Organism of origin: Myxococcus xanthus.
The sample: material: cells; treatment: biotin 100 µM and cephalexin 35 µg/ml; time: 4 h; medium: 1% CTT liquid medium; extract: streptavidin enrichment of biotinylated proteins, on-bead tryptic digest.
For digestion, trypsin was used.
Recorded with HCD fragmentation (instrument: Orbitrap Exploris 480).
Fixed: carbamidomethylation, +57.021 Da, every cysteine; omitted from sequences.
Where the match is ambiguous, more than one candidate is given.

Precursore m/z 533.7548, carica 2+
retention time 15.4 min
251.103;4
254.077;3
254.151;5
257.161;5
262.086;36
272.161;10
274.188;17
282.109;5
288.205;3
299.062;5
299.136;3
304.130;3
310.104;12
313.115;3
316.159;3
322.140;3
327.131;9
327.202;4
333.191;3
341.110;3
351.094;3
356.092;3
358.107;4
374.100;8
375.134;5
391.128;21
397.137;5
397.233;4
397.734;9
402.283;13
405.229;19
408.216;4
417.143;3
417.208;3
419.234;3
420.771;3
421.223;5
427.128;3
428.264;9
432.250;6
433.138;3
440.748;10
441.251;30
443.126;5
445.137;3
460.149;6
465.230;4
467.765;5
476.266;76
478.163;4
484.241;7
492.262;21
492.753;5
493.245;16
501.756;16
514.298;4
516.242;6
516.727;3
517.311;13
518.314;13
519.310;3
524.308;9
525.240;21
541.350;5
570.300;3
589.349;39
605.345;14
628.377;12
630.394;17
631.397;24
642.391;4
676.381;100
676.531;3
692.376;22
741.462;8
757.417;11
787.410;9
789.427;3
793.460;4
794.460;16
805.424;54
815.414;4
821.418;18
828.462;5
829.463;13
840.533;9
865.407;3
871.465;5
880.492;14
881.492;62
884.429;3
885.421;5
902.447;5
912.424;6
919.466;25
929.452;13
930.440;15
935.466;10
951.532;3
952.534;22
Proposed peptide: M(ox)NESIAMVR
Assignment confidence: 0.99
Competing matches: none
Modifications: oxidation on M1
Error: +0.3 ppm
Explained intensity: 41%
Backbone bonds with an ion: 7 of 8
Observed mass: 1065.495 Da
Fragment annotation: y2 = 274.188, y3 = 405.229, y4 = 476.266, y5 = 589.349, y6 = 676.381, y7 = 805.424, y8 = 919.466, b2 = 262.086, b3 = 391.128, b4 = 478.163, y2-NH3 = 257.161, y7-H2O = 787.410, y8-NH3 = 902.447, b3-CH4SO = 327.131, b3-NH3 = 374.100, b4-H2O = 460.149, precursor-CH4SO²⁺ = 501.756, precursor-NH3²⁺ = 525.240
Probable second peptide in the scan: LASYLDKVR, 2+, precursor 532.81. Ions: b3 = 272.161, y3 = 402.283, y4 = 517.311, y5 = 630.394, y6 = 793.460, y7 = 880.492, y8 = 951.532